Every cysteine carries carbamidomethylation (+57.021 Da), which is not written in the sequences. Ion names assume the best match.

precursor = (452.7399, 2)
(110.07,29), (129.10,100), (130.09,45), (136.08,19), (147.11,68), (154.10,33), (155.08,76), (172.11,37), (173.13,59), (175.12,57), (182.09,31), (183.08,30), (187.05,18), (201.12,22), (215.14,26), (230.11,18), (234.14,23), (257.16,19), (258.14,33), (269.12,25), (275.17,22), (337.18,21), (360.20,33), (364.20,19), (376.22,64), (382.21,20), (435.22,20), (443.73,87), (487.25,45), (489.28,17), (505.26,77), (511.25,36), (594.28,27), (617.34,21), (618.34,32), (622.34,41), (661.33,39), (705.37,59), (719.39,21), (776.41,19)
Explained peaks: 129.10 -> y1-H2O | 130.09 -> y1-NH3 | 147.11 -> y1 | 172.11 -> a2 | 173.13 -> SL-CO internal | 182.09 -> b2-H2O | 183.08 -> b2-NH3 | 201.12 -> SL internal | 230.11 -> TQ internal | 257.16 -> y2-H2O | 258.14 -> y2-NH3 | 269.12 -> b3-H2O | 275.17 -> y2 | 376.22 -> y3 | 382.21 -> b4-H2O | 443.73 -> prec-H2O++ | 487.25 -> y4-H2O | 505.26 -> y4 | 511.25 -> b5-H2O | 618.34 -> y5 | 705.37 -> y6 | 776.41 -> y7
First choice: QASLETQK
Probability correct: 99%
Also possible: n/a
Residues whose order the peaks leave open: none

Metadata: Enzyme: trypsin. Fragmentation was carried out by HCD, with Orbitrap Exploris 480 as the instrument.